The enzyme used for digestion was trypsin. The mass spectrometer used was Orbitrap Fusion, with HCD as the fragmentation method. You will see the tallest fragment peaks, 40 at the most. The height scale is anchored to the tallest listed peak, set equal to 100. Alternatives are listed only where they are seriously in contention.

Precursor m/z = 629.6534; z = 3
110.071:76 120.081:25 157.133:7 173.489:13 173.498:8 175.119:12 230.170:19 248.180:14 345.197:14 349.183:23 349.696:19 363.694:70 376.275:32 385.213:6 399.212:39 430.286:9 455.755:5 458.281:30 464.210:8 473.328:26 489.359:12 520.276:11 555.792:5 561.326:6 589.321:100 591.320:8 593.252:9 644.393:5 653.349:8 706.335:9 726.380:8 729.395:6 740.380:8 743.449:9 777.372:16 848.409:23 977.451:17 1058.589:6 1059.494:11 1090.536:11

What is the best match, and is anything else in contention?
(+229.16)-DIMHALEAAIEDSSR
Posterior probability: 99%

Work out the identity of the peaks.
110.07 is imm. H; 175.12 is y(1); 230.17 is tag ion; 345.20 is b(1); 349.18 is y(3); 363.69 is b(4) 2+; 399.21 is b(5) 2+; 430.29 is a(2); 455.76 is b(6) 2+; 458.28 is b(2); 464.21 is y(4); 520.28 is b(7) 2+; 555.79 is b(8) 2+; 561.33 is a(3); 589.32 is b(3); 593.25 is y(5); 706.34 is y(6); 726.38 is b(4); 777.37 is y(7); 848.41 is y(8); 977.45 is y(9); 1090.54 is y(10)

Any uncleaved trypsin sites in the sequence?
The peptide contains none.

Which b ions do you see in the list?
b1, b2, b3, b4, b5, b6, b7 and b8.